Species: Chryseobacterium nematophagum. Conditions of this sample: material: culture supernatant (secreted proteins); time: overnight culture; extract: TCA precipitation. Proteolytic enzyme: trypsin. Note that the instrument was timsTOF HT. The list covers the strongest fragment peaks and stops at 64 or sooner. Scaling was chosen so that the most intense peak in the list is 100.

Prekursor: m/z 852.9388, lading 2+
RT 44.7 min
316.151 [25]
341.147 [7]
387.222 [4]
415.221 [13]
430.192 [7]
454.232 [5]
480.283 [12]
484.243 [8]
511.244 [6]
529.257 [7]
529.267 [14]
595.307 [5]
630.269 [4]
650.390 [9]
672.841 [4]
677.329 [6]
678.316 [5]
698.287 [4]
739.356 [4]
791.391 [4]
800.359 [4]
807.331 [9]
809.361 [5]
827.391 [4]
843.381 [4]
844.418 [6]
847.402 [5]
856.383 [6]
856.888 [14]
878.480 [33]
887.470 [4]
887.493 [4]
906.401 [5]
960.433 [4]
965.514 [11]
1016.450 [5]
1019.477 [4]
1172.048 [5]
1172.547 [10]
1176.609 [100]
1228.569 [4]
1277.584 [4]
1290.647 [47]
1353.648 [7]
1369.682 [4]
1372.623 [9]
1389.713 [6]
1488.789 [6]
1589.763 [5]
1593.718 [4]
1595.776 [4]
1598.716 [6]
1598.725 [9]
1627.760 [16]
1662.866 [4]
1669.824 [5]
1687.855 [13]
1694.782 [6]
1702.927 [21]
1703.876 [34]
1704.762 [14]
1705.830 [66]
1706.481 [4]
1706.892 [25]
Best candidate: TDVVNPNSPMGLGYLK (prob. 99%)
Elemental formula: C75H121N19O24S; Theoretical neutral mass: 1703.8553 Da; Precursor error: +4.6 ppm; Intensity explained: 40%; Source protein: DUF1543 domain-containing protein (D1632_07855, A0A3M7LBR9); Residues: 163-178; Organism: Chryseobacterium nematophagum
Fragment annotation: 316.151 [b3] | 387.222 [a4] | 415.221 [b4] | 480.283 [y4] | 529.267 [b5] | 650.390 [y6] | 827.391 [b8] | 844.418 [precursor-NH3²⁺] | 878.480 [y8] | 965.514 [y9] | 1176.609 [y11] | 1290.647 [y12] | 1389.713 [y13] | 1488.789 [y14]